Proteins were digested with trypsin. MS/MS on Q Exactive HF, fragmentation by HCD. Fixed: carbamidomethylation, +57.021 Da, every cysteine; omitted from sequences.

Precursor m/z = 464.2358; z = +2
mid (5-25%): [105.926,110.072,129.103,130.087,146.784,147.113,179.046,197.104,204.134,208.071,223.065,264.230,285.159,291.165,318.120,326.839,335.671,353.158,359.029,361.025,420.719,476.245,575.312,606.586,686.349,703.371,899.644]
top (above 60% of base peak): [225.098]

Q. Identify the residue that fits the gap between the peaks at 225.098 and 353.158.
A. The gap comes to 128.060. The residue that fits is glutamine (Q), residue mass 128.059.

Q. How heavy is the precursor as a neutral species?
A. It is 926.457 Da, since (m/z − 1.00728) × 2 gives that value.

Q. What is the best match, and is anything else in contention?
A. SHQVGQSGK
Confidence: 99%
Other possibilities: none

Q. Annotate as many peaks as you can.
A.
147.113	y1
204.134	y2
291.165	y3
476.245	y5
575.312	y6
703.371	y7
420.719	y8²⁺
225.098	b2
353.158	b3
129.103	y1-H2O
130.087	y1-NH3
686.349	y7-NH3
197.104	a2
110.072	H immonium

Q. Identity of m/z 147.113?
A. m/z 147.113 is due to y1, that is, the last residue (K), charge 1+.